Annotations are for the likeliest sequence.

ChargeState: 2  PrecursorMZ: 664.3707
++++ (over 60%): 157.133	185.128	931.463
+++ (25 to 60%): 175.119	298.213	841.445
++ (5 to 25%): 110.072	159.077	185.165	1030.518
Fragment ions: 175.119 -> y1; 931.463 -> y10; 1030.518 -> y11; 185.128 -> b2; 298.213 -> b3; 157.133 -> a2
First choice: ALLVGGGAQSEAVR
Estimated confidence: 0.90
Mods: none
Elemental formula: C56H98N18O19
Precursor error: +1.0 ppm
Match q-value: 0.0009

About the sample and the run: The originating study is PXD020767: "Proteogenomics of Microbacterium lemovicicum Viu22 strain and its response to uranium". This one is from Microbacterium sp. LEw-1055. Experimental condition: strain: Viu22. The protease used was trypsin. Instrument for these spectra: Q Exactive HF.